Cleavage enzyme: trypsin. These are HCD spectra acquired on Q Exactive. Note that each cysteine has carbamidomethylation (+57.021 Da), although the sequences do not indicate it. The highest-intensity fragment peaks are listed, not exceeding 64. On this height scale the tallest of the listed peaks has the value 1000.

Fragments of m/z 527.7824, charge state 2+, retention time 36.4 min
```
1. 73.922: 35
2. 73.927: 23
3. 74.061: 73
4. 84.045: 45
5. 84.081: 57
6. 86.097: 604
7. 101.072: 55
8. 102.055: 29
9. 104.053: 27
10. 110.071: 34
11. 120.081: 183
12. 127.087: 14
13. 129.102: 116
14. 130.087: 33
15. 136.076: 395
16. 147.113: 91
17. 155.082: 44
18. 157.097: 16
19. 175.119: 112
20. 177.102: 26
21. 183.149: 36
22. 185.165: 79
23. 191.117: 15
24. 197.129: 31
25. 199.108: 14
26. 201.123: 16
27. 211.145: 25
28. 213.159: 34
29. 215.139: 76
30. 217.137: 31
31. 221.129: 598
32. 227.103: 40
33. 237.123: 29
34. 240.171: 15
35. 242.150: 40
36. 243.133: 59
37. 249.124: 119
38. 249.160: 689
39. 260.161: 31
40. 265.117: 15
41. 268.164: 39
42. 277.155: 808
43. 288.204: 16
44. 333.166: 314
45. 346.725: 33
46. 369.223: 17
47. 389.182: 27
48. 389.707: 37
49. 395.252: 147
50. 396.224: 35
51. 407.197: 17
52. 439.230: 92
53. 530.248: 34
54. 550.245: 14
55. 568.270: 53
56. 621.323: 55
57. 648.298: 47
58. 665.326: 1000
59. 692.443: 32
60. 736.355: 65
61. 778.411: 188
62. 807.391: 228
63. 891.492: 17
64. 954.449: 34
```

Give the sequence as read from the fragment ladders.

The precursor ion (m/z 527.7824, charge 2+) has a neutral mass of 1053.550 Da.

y fragments, read from the C-terminus, starting with one water and one proton (19.018):
y1 175.119: +156.101 = R
y3 439.230: +264.111 = a mass that would fit T + Y
y4 568.270: +129.040 = E
y5 665.326: +97.056 = P
y6 778.411: +113.085 = L/I
y7 891.492: +113.081 = L/I
Delta (MH+ - last y): 163.07 = Y

Together the steps give YLLPE[264.111]R, with each open stretch written as its mass. L is written for L/I.

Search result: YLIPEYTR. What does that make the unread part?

264.111 = YT (calculated 264.111)
Peptide mass: 1053.549 Da (calculated).

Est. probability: 0.99
Fragment matches: 74.061 is Imm-T | 84.045 is Imm-E-H2O | 86.097 is Imm-L/I | 102.055 is Imm-E | 136.076 is Imm-Y | 175.119 is y1 | 183.149 is int(IP-CO) | 199.108 is int(PE-CO) | 211.145 is int(IP) | 227.103 is int(PE) | 237.123 is int(YT-CO) | 249.160 is a2 | 265.117 is int(YT) | 277.155 is b2 | 333.166 is y5(2+) | 389.707 is y6(2+) | 439.230 is y3 | 568.270 is y4 | 648.298 is y5-NH3 | 665.326 is y5 | 778.411 is y6 | 891.492 is y7